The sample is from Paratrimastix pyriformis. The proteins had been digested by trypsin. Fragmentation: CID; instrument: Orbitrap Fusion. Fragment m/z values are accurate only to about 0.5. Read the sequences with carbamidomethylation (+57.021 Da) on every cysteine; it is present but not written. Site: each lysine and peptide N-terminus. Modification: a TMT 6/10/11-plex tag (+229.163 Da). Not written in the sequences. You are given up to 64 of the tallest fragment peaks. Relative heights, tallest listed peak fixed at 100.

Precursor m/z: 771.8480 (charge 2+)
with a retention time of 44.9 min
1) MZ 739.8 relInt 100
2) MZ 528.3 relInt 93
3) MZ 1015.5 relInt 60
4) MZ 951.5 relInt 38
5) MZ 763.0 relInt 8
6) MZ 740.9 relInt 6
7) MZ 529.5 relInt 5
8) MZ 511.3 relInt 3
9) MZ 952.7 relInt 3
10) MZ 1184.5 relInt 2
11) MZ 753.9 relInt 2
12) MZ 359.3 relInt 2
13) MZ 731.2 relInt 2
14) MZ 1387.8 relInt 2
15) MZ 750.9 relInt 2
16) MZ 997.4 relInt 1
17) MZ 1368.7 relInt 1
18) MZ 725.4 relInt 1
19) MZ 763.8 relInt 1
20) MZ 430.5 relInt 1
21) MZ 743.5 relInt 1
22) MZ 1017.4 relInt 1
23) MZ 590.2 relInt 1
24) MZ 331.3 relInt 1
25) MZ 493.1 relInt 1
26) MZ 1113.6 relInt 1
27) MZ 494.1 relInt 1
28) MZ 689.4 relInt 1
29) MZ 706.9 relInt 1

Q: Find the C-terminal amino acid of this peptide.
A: R = arginine.

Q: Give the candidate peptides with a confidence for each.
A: EACYM(ox)DPQQR (99%)

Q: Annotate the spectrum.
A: 528.3 -> y4; 1015.5 -> b6; 763.0 -> prec-H2O++; 511.3 -> y4-NH3; 1184.5 -> y9

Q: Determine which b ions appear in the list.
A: b6.